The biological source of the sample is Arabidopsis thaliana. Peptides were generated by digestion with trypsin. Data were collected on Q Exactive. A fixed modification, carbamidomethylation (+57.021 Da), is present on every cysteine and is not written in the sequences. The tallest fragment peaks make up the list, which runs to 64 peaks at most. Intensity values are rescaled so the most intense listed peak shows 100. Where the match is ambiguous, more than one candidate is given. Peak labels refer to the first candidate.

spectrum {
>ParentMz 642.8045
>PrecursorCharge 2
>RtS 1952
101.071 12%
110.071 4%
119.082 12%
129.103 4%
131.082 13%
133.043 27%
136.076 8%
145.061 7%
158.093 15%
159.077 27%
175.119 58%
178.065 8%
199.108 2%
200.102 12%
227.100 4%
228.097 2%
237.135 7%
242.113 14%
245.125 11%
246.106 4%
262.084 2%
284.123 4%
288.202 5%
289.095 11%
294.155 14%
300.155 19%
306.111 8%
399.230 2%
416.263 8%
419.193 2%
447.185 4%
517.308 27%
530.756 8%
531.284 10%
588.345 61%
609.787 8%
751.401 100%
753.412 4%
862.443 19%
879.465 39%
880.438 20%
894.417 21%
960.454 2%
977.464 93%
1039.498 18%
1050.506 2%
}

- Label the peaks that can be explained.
  - 101.071: immonium Q
- 131.082: int GT-CO
- 133.043: immonium C(cam)
- 136.076: immonium Y
- 145.061: b2+
- 158.093: y1-NH3+
- 159.077: int GT
- 175.119: y1+
- 228.097: b3-H2O+
- 246.106: b3+
- 262.084: int TC
- 288.202: y2+
- 289.095: int CQ
- 399.230: y3-NH3+
- 416.263: y3+
- 517.308: y4+
- 588.345: y5+
- 751.401: y6+
- 862.443: y7-NH3+
- 879.465: y7+
- 1039.498: y8+

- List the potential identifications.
  SGTCQYATQLR [almost certain]

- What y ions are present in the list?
  y1, y2, y3, y4, y5, y6, y7 and y8.

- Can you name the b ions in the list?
  b2 and b3.

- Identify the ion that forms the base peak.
  Peak m/z 751.401 -> y6+: the last 6 residues (YATQLR), charge 1+.

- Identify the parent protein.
  (thale cress) hypothetical protein (AT9943_LOCUS9031, A0A7G2EIU9), residues 422 to 432; the same sequence is also encoded elsewhere (other genes: 4).